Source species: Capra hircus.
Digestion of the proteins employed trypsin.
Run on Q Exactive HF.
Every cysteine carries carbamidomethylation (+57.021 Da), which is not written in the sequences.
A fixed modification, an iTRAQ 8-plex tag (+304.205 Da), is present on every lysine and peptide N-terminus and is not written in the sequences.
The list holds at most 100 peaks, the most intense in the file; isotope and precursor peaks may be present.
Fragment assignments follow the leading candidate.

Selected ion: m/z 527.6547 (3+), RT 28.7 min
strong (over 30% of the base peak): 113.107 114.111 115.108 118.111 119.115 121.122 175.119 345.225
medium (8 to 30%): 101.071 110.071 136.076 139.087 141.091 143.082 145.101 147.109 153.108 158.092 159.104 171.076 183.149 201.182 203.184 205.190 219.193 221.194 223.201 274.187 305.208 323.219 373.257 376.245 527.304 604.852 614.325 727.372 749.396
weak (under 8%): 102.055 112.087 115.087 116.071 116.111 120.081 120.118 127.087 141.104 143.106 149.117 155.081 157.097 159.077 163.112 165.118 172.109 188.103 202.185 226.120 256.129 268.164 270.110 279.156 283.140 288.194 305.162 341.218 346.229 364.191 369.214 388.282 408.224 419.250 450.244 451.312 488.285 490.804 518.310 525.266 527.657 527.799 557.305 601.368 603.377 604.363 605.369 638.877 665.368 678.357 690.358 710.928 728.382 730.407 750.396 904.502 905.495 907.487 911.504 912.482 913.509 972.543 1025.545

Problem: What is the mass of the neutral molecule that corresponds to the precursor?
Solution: First m/z − 1.00728, then × 3: 1579.942 Da.

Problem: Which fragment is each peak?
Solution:
- 175.119: y_1
- 274.187: y_2
- 373.257: y_3
- 488.285: y_4
- 601.368: y_5
- 730.407: y_6
- 419.250: b_1
- 490.804: b_3^2
- 604.852: b_5^2
- 158.092: y_1-17
- 527.657: prec^3
- 102.055: immonium E
- 112.087: immonium R-17
- 113.107: tag reporter
- 114.111: tag reporter
- 115.108: tag reporter
- 116.111: tag reporter
- 118.111: tag reporter
- 119.115: tag reporter
- 120.118: tag reporter
- 121.122: tag reporter

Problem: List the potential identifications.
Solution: NKELDVVR (confidence 99%)